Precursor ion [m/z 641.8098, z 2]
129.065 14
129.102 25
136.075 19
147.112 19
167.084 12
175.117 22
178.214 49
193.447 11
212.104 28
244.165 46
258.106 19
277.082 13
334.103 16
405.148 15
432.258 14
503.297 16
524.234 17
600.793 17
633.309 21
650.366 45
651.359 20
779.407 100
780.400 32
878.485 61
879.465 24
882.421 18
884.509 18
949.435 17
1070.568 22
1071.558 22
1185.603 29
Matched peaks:
* 129.065 = b2
* 175.117 = y1
* 258.106 = b3
* 405.148 = b4
* 432.258 = y4
* 503.297 = y5
* 650.366 = y6
* 779.407 = y7
* 878.485 = y8
Candidate: AGEM(ox)VEFASGLR
P(correct): 99%
PTMs: oxidation on M4 | Molecular formula: C54H87N15O19S | Precursor error: +2.1 ppm | Intensity explained: 38% | Bonds covered: 8 of 11 | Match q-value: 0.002 | Source protein: Uncharacterized protein (I4F81_010842, A0ACC3CDJ7) | Location: 90-101 | Observed mass: 1281.605 Da

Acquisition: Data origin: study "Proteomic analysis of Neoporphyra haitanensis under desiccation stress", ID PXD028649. The sample comes from Pyropia haitanensis. Recorded for this sample: material: thalli; treatment: desiccation to 5% relative water content. The enzyme used for digestion was trypsin. Acquisition details: instrument Orbitrap Fusion Lumos, fragmentation HCD.